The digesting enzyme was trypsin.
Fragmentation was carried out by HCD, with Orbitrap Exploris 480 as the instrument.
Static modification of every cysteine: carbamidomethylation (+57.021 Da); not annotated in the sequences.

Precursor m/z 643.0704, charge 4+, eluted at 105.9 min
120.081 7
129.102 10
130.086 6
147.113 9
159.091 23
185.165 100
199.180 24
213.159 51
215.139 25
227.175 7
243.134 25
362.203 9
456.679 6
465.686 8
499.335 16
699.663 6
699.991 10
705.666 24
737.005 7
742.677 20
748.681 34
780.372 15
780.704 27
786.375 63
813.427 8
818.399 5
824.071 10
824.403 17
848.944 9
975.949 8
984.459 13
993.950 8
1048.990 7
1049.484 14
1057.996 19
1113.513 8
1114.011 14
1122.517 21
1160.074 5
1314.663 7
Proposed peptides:
1. VLIEFSLLRLENPDEACAVSQK plus a calcium ion in place of two protons (+37.947 Da), site not determined	uncertain
Assigned peaks: 120.08 Imm-F | 129.10 y1-H2O | 130.09 y1-NH3 | 147.11 y1 | 185.17 a2 | 199.18 int LI-CO | 213.16 b2 | 215.14 int IE-CO | 227.18 int LI | 243.13 int IE | 362.20 y3 | 456.68 y8-H2O++ | 465.69 y8++ | 705.67 y18+++ | 748.68 y19+++ | 786.38 y20+++ | 824.07 y21+++ | 824.40 y21+++ isotope | 975.95 y17-NH3++ | 984.46 y17++ | 1048.99 y18-H2O++ | 1049.48 y18-NH3++ | 1058.00 y18++ | 1113.51 y19-H2O++ | 1114.01 y19-NH3++ | 1122.52 y19++